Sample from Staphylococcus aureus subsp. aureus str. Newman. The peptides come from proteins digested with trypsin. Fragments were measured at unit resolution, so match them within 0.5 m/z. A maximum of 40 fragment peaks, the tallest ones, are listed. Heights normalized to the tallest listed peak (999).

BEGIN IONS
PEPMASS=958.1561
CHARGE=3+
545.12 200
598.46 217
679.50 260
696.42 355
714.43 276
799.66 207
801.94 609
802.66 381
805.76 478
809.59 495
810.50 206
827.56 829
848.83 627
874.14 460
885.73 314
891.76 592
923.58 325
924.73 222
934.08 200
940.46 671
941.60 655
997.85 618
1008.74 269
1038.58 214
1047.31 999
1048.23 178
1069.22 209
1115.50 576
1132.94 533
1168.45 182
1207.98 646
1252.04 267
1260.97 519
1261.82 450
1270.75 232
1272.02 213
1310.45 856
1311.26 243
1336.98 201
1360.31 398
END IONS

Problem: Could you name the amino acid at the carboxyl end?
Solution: Lysine [K].

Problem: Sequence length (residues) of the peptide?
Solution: It contains 26 residues.

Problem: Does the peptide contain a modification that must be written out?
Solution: Yes. What should be reported: a heavy SILAC label on K7, a heavy SILAC label on R17 and a heavy SILAC label on K26.

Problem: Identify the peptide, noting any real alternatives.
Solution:
* SLEEGQK[Label:13C(6)15N(2)]VEFDIVEGDR[Label:13C(6)15N(4)]GEQAANVVK[Label:13C(6)15N(2)] - 0.99

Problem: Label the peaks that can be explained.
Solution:
- 801.94: y15++
- 805.76: y22+++
- 848.83: y23+++
- 874.14: b24+++
- 891.76: y24+++
- 923.58: y9
- 924.73: y9 isotope
- 997.85: y18++
- 1008.74: b9
- 1047.31: y19++
- 1115.50: y20++
- 1132.94: b20++
- 1168.45: b21++
- 1207.98: y22++
- 1260.97: b23++
- 1270.75: b11
- 1310.45: b24++
- 1336.98: y24++

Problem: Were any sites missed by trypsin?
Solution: Missed sites: 0.

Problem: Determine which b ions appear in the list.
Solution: b9, b11, b20, b21, b23 and b24.

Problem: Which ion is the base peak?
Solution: At m/z 1047.31 the ion is y19++, which denotes the last 19 residues (VEFDIVEGDRGEQAANVVK), charge 2+.